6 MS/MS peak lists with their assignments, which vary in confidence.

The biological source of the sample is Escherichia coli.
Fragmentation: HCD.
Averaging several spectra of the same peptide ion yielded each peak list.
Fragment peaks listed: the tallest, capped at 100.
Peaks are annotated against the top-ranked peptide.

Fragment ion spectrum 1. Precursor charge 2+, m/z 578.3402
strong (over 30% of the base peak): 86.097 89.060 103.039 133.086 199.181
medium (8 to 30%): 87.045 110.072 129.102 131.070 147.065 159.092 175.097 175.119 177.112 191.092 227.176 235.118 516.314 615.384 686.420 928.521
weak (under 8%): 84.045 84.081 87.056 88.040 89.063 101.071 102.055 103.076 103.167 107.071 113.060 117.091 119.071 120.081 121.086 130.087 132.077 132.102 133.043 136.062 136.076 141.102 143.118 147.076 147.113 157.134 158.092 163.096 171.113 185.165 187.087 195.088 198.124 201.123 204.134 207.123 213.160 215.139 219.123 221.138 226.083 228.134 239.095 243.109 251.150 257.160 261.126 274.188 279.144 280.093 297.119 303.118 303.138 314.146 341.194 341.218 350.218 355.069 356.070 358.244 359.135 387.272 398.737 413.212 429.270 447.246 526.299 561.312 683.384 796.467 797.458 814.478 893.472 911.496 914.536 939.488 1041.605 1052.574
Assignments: 175.119 = y1+, 274.188 = y2+, 387.272 = y3+, 516.314 = y4+, 615.384 = y5+, 686.420 = y6+, 814.478 = y7+, 227.176 = b2+, 158.092 = y1-NH3+, 257.160 = y2-NH3+, 796.467 = y7-H2O+, 797.458 = y7-NH3+, 398.737 = y7-H2O++, 911.496 = y8-H2O+, 199.181 = a2+, 84.045 = E-H2O immonium, 86.097 = L/I immonium, 101.071 = Q immonium, 102.055 = E immonium
Peptide matches:
  LIN(deam)QAVEIVR | very strong, 99%
Matched intensity: 23% | Protein match: Uncharacterized protein YciO (yciO, P0AFR4) | Location: 16-25

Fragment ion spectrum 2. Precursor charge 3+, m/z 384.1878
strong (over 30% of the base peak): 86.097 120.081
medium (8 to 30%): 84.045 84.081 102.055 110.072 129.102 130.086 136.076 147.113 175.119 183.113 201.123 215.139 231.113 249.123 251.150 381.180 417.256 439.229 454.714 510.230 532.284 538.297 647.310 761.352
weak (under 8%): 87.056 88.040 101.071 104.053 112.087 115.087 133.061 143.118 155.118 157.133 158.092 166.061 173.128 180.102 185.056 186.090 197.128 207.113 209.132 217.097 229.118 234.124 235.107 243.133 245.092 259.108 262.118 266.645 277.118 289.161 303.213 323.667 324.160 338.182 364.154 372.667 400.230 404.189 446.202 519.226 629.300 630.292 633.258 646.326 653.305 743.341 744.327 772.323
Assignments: 147.113 = y1+, 303.213 = y2+, 417.256 = y3+, 209.132 = y3++, 532.284 = y4+, 266.645 = y4++, 647.310 = y5+, 324.160 = y5++, 761.352 = y6+, 381.180 = y6++, 454.714 = y7++, 243.133 = b2+, 129.102 = y1-H2O+, 130.086 = y1-NH3+, 400.230 = y3-NH3+, 629.300 = y5-H2O+, 743.341 = y6-H2O+, 744.327 = y6-NH3+, 372.667 = y6-NH3++, 446.202 = y7-NH3++, 510.230 = y8-H2O++, 215.139 = a2+, 234.124 = FN-CO internal, 249.123 = EF-CO internal, 259.108 = EF-H2O internal, 262.118 = FN internal, 277.118 = EF internal, 84.045 = E-H2O immonium, 84.081 = K-NH3 immonium, 86.097 = L/I immonium, 87.056 = N immonium, 88.040 = D immonium, 102.055 = E immonium, 112.087 = R-NH3 immonium, 120.081 = F immonium, 630.292 = y5-H2O+ isotope
Peptide matches:
  LEFNN(deam)DNRK | moderate, 75%
  LEFN(deam)NDNRK | very weak, 20%
The doubt is over which residue is modified.
Protein match: Pyruvate kinase I (pykF, P0AD61) | Location: 343-351

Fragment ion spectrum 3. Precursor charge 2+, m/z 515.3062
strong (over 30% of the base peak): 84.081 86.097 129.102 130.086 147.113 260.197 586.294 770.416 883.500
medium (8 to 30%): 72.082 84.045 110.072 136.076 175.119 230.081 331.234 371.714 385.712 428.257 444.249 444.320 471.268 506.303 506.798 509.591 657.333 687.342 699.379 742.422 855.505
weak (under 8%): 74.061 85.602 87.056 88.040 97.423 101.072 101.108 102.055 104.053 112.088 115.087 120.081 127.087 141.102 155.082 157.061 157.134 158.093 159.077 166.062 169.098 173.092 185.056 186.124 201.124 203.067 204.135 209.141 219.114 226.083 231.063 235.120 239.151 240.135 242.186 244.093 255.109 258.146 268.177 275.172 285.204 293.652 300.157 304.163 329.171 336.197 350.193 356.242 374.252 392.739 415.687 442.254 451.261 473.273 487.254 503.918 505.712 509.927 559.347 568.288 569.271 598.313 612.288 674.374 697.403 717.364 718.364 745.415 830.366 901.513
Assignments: 147.113 = y1+, 260.197 = y2+, 331.234 = y3+, 444.320 = y4+, 559.347 = y5+, 674.374 = y6+, 745.415 = y7+, 901.513 = y8+, 451.261 = y8++, 285.204 = b2+, 356.242 = b3+, 471.268 = b4+, 586.294 = b5+, 293.652 = b5++, 699.379 = b6+, 350.193 = b6++, 770.416 = b7+, 385.712 = b7++, 883.500 = b8+, 442.254 = b8++, 129.102 = y1-H2O+, 130.086 = y1-NH3+, 242.186 = y2-H2O+, 268.177 = b2-NH3+, 568.288 = b5-H2O+, 569.271 = b5-NH3+, 101.108 = a1+, 742.422 = a7+, 855.505 = a8+, 506.303 = p-H2O++, 506.798 = p-NH3++, 203.067 = N(deam)D-CO internal, 231.063 = N(deam)D internal, 300.157 = DIA internal, 84.081 = K-NH3 immonium, 86.097 = L/I immonium, 88.040 = D immonium, 112.088 = R-NH3 immonium
Peptide matches:
  KRAN(deam)DIALK | very strong, 99%
Matched intensity: 66% | Protein match: Aspartate carbamoyltransferase regulatory chain (pyrI, P0A7F3) | Location: 129-137

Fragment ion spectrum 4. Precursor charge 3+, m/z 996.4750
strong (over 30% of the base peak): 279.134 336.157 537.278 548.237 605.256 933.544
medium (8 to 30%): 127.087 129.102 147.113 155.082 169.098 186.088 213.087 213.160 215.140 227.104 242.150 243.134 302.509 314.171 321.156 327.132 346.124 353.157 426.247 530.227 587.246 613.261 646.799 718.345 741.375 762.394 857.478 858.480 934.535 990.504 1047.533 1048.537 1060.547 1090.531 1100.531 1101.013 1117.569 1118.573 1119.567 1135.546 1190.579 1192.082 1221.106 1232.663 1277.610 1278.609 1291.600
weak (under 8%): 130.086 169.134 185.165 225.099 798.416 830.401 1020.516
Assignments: 279.134 = y2+, 336.157 = y3+, 548.237 = y5+, 605.256 = y6+, 718.345 = y7+, 537.278 = b5+, 762.394 = b7+, 741.375 = b14++, 1135.546 = b21++, 1192.082 = b22++, 530.227 = y5-H2O+, 587.246 = y6-H2O+, 127.087 = GP-CO internal, 155.082 = GP internal, 213.087 = PD internal, 225.099 = SH internal, 242.150 = ALG internal, 327.132 = GPDG internal, 346.124 = NC(cam)A internal, 353.157 = SHQ internal
Peptide matches:
  LASHQPQPSLLHGDLWSGNC(cam)ALGPDGPY | strong, 90%
Matched intensity: 50% | Protein match: Probable ketoamine kinase YniA (yniA, P77739) | Location: 180-207

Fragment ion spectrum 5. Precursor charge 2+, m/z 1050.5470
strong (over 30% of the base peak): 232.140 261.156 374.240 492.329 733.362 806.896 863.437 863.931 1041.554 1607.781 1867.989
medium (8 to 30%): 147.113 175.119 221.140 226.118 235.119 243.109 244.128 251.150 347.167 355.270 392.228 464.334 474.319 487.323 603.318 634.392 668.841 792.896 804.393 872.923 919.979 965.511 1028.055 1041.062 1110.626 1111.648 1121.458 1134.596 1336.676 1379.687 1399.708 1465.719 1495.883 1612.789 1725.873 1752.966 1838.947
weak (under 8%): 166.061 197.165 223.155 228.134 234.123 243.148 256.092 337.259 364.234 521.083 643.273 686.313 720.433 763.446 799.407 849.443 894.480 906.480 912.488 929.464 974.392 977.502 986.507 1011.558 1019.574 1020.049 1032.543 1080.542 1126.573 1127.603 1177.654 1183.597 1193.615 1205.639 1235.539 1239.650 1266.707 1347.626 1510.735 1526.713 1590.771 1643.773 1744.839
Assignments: 147.113 = y1+, 986.507 = y17++, 355.270 = b3+, 492.329 = b4+, 906.480 = b8+, 1019.574 = b9+, 1134.596 = b10+, 1205.639 = b11+, 603.318 = b11++, 1336.676 = b12+, 668.841 = b12++, 1465.719 = b13+, 733.362 = b13++, 1612.789 = b14+, 806.896 = b14++, 1725.873 = b15+, 863.437 = b15++, 1838.947 = b16+, 919.979 = b16++, 977.502 = b17++, 244.128 = y2-H2O+, 1590.771 = y14-H2O+, 337.259 = b3-H2O+, 474.319 = b4-H2O+, 464.334 = a4+, 1177.654 = a11+, 364.234 = IIH internal, 374.240 = FLI internal, 643.273 = PMGEID internal, 863.931 = b15++ isotope
Peptide matches:
  KIIHPMGEIDAMEFLIN(deam)K | very strong, 99%
Matched intensity: 40% | Protein match: Transcription termination factor Rho (rho, P0AG30) | Location: 385-402

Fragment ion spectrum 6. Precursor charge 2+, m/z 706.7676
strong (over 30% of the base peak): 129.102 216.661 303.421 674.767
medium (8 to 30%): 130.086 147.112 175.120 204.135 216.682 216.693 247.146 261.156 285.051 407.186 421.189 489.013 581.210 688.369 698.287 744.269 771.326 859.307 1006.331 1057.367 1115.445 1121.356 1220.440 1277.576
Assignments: 147.112 = y1+, 204.135 = y2+, 261.156 = y3+, 421.189 = y4+, 581.210 = y5+, 744.269 = y6+, 859.307 = y7+, 1006.331 = y8+, 1121.356 = y9+, 407.186 = b3+, 129.102 = y1-H2O+, 130.086 = y1-NH3+, 1057.367 = y9-CH4SO+, 674.767 = p-CH4SO++
Peptide matches:
  KYDM(ox)DYC(cam)C(cam)GGK | very strong, 99%
Matched intensity: 57% | Protein match: Iron-sulfur cluster repair protein YtfE (ytfE, P69506) | Location: 24-34